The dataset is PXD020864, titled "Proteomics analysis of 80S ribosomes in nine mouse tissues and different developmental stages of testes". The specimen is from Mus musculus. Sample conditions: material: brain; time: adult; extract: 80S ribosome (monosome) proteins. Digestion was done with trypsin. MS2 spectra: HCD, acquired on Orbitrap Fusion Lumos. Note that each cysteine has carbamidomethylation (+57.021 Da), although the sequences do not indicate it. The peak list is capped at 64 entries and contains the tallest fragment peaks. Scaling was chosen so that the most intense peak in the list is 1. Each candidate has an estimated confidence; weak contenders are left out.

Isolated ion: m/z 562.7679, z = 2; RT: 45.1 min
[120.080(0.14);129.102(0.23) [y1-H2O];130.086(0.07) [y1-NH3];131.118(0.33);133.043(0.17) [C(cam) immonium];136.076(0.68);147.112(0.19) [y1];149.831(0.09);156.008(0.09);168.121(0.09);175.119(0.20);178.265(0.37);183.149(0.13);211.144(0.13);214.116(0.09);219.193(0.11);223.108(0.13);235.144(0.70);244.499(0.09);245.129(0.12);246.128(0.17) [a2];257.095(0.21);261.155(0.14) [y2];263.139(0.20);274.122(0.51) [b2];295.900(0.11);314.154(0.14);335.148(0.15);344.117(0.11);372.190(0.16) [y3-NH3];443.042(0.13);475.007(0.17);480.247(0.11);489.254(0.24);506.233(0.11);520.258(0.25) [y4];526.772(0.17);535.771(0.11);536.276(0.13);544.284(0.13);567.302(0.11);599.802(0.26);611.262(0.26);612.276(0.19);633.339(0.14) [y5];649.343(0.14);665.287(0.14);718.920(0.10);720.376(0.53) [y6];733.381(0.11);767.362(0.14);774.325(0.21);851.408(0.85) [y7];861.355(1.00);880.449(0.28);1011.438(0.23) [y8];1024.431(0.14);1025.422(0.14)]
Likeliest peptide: LCMSLMQNK
Confidence: 0.99
Backbone bonds with an ion: 7 of 8 | Protein match: 26S proteasome non-ATPase regulatory subunit 1 (Psmd1, Q3TXS7) | Residues: 183-191 | Stretches of unproven order: M6-Q7